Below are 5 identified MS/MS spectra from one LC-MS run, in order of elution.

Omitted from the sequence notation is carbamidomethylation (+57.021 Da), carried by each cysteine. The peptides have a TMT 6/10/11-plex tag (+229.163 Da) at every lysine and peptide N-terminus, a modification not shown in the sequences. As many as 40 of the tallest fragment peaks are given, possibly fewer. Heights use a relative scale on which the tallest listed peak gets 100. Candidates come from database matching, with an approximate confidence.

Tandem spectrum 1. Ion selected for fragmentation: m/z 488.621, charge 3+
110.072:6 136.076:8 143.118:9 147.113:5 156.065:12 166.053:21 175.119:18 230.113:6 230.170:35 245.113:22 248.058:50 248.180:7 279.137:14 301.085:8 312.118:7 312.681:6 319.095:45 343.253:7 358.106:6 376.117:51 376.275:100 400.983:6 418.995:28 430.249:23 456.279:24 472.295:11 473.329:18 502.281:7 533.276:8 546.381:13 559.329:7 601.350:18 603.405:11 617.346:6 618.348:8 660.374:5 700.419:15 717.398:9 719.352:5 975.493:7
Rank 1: IESTGSGGGLK
Confidence: 99%
PTMs: only the fixed ones | Protein: Phosphate ABC transporter substrate-binding protein (DQK91_08895, A0A6P1ZLP6) | Residues: 59-69
Peak labels:
376.28	y1 +K
546.38	y3 +GL
603.41	y4 +G
343.25	b1 +I
472.30	b2 +E
559.33	b3 +S
660.37	b4 +T
717.40	b5 +G
975.49	b9
230.17	intact tag

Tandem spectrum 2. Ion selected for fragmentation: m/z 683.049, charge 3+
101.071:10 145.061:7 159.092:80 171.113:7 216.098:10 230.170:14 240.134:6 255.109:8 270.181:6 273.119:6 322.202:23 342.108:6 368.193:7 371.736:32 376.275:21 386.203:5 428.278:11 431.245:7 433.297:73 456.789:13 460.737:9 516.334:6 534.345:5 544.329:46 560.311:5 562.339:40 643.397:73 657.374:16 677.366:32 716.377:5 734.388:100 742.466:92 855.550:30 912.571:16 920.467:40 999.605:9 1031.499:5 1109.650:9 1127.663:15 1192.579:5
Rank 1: SNIVVLGSQWGDEGK
Confidence: 99%
PTMs: only the fixed ones | Protein: Adenylosuccinate synthetase (purA, A0ABX6NJT5) | Residues: 2-16
Peak labels:
376.28	y1 +K
433.30	y2 +G
562.34	y3 +E
677.37	y4 +D
734.39	y5 +G
920.47	y6 +W
460.74	y6^2
1192.58	y9 +GSQ
431.25	b2 +SN
544.33	b3 +I
643.40	b4 +V
742.47	b5 +V
855.55	b6 +L
912.57	b7 +G
999.61	b8 +S
1127.66	b9 +Q
716.38	y5-H2O
1031.50	y7-NH3
1109.65	b9-H2O
516.33	a3
145.06	internal GS
171.11	internal LG
216.10	internal SQ
255.11	internal GSQ-H2O
270.18	internal VLG
273.12	internal GSQ
386.20	internal LGSQ
101.07	Imm-Q
159.09	Imm-W
230.17	intact tag

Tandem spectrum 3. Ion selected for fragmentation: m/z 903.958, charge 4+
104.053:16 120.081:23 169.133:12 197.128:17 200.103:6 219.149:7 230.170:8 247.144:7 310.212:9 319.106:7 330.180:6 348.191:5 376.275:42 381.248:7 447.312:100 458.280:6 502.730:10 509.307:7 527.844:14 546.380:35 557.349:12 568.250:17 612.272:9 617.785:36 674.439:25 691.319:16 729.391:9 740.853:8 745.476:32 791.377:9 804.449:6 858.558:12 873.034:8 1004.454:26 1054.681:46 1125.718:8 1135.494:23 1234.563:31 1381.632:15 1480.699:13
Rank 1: EVVGDCDMVFVTCGMGGGTGTGAAPVIAQVAK
Confidence: 99%
PTMs: only the fixed ones | Protein: Cell division protein FtsZ (ftsZ, A0A6P1ZMH0) | Residues: 91-122
Peak labels:
376.28	y1 +K
447.31	y2 +A
546.38	y3 +V
674.44	y4 +Q
745.48	y5 +A
858.56	y6 +I
1054.68	y8 +PV
527.84	y8^2
1125.72	y9 +A
458.28	b2 +EV
557.35	b3 +V
729.39	b5 +GD
1004.45	b7 +CD
1135.49	b8 +M
1234.56	b9 +V
1381.63	b10 +F
1480.70	b11 +V
169.13	internal PV-CO
197.13	internal PV
200.10	internal AQ
219.15	internal VF-CO
247.14	internal VF
310.21	internal PVI
319.11	internal TCG
330.18	internal FVT-H2O
348.19	internal FVT
381.25	internal APVI
509.31	internal PVIAQ
104.05	Imm-M
120.08	Imm-F
230.17	intact tag

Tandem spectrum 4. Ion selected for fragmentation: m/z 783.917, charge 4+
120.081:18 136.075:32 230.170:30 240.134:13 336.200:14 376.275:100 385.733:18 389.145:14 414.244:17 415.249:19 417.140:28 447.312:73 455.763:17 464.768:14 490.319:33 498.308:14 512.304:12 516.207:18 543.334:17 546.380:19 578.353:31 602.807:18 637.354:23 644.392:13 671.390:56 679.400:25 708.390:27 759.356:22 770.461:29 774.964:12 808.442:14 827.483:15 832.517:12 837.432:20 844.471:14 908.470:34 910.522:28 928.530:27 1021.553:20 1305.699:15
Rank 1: EIAQVGTISANNDATIGNIIAEAM(+15.99)NK
Confidence: 90%
PTMs: oxidation on M24 | Protein: Chaperonin GroEL (groL, A0A6P1ZMB9) | Residues: 142-167
Peak labels:
376.28	y1 +K
490.32	y2 +N
637.35	y3 +M(+15.99)
708.39	y4 +A
837.43	y5 +E
908.47	y6 +A
1021.55	y7 +I
1305.70	y10 +GNI
543.33	b3 +EIA
671.39	b4 +Q
770.46	b5 +V
827.48	b6 +G
928.53	b7 +T
644.39	y4-CH4SO
844.47	y6-CH4SO
910.52	b7-H2O
230.17	intact tag

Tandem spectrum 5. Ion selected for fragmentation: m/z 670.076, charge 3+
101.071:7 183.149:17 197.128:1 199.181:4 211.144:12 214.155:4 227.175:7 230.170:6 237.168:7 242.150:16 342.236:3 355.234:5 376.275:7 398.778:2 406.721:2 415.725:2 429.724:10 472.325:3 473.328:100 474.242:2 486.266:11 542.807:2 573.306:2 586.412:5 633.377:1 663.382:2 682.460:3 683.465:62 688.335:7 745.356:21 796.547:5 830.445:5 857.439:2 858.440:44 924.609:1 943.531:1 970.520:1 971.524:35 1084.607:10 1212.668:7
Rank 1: EDVDGILLQLPLPK
Confidence: 99%
PTMs: only the fixed ones | Protein: Bifunctional protein FolD (folD, A0ABX6NIS6) | Residues: 88-101
Peak labels:
376.28	y1 +K
473.33	y2 +P
237.17	y2^2
586.41	y3 +L
683.47	y4 +P
342.24	y4^2
796.55	y5 +L
398.78	y5^2
924.61	y6 +Q
474.24	b2 +ED
573.31	b3 +V
688.34	b4 +D
745.36	b5 +G
858.44	b6 +I
971.52	b7 +L
1084.61	b8 +L
1212.67	b9 +Q
830.45	a6
943.53	a7
183.15	internal LP-CO
199.18	internal IL-CO
211.14	internal LP
214.16	internal LQ-CO
227.18	internal IL
242.15	internal LQ
355.23	internal LLQ
101.07	Imm-Q
230.17	intact tag

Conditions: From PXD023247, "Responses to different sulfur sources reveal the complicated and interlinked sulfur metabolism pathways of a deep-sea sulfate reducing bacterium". The sample under study is from Oceanidesulfovibrio marinus. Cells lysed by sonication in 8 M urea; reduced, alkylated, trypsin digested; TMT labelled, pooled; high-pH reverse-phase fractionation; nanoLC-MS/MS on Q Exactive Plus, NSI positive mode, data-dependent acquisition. Recorded for this sample: run type: fraction series; strain: CS1; material: cells. Enzyme: trypsin. Instrument = Q Exactive Plus; fragmentation = HCD.